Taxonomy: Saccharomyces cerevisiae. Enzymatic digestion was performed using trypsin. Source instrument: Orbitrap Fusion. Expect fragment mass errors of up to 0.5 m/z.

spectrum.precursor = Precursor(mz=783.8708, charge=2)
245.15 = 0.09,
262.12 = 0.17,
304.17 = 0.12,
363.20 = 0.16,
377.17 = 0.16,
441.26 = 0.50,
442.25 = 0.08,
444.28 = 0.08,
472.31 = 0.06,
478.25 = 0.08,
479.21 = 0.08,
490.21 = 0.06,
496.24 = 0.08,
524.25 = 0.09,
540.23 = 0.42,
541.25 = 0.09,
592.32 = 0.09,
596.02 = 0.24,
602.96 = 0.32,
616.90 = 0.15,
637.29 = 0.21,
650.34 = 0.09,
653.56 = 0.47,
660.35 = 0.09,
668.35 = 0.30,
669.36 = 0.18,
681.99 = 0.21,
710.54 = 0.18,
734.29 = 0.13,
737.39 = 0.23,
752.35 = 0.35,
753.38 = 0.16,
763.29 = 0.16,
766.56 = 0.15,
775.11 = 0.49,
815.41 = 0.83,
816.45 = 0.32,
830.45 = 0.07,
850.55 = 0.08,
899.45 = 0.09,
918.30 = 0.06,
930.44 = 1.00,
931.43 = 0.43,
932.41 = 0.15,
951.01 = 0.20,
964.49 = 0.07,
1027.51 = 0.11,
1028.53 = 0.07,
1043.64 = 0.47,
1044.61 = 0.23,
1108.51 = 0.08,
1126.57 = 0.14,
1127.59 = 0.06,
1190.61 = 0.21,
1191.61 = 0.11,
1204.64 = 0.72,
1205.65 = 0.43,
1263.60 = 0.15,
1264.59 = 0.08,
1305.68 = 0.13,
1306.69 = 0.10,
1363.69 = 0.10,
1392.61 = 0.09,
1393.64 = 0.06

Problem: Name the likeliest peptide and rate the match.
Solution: FGGDFLDFQVHER 99%

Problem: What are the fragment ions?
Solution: 304.17 is y2; 441.26 is y3; 540.23 is y4; 668.35 is y5; 815.41 is y6; 930.44 is y7; 1043.64 is y8; 1190.61 is y9; 596.02 is y9^2+; 1305.68 is y10; 653.56 is y10^2+; 681.99 is y11^2+; 710.54 is y12^2+; 262.12 is b3; 377.17 is b4; 524.25 is b5; 637.29 is b6; 752.35 is b7; 899.45 is b8; 1027.51 is b9; 1126.57 is b10; 1263.60 is b11; 1392.61 is b12; 650.34 is y5-18; 245.15 is b3-17; 734.29 is b7-18; 1108.51 is b10-18; 496.24 is a5; 775.11 is precursor-18^2+; 442.25 is y3 isotope; 541.25 is y4 isotope; 753.38 is b7 isotope; 816.45 is y6 isotope; 931.43 is y7 isotope; 1028.53 is b9 isotope; 1044.61 is y8 isotope; 1127.59 is b10 isotope; 1191.61 is y9 isotope; 1264.59 is b11 isotope; 1306.69 is y10 isotope; 1393.64 is b12 isotope

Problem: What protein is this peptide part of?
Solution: Actin-related protein 7 (ARP7, Q12406), residues 184 to 196.

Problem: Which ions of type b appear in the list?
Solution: b3, b4, b5, b6, b7, b8, b9, b10, b11 and b12.

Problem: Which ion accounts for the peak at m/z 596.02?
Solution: m/z 596.02 represents y9^2+, namely the last 9 residues (FLDFQVHER), charge 2+.

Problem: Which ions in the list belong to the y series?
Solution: y2, y3, y4, y5, y6, y7, y8, y9, y10, y11 and y12.